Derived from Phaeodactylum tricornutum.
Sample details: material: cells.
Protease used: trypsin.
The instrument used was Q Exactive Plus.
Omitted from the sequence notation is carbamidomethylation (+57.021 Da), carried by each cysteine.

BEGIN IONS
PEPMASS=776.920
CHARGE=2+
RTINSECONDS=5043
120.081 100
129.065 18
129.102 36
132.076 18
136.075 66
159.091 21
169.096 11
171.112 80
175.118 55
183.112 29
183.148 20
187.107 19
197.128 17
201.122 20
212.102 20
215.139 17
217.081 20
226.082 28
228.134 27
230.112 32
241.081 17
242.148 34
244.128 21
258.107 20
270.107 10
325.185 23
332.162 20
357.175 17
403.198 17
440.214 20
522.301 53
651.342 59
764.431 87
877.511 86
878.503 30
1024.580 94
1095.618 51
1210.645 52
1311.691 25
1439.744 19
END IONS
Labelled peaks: 175.12: y1, 522.30: y4, 651.34: y5, 764.43: y6, 877.51: y7, 1024.58: y8, 1095.62: y9, 1210.65: y10, 1311.69: y11, 1439.74: y13, 171.11: b2, 242.15: b3, 325.19: b4-H2O, 440.21: b5-H2O, 129.07: int(GA), 183.11: int(SI-H2O), 201.12: int(SI), 212.10: int(GAT-H2O), 217.08: int(TD), 230.11: int(GAT), 120.08: imm F
Candidates, best first:
1. LGATDAFLLESIFR | 99%
Modifications: none
Calculated monoisotopic mass: 1551.8297 Da
Intensity explained: 69%
Cleavages seen: 11 of 13
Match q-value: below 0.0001
From protein: SET domain-containing protein (PTTT1_LOCUS1193, A0A8J9SD01)
Location: 403-416
Organism: Phaeodactylum tricornutum
Neutral mass: 1551.825 Da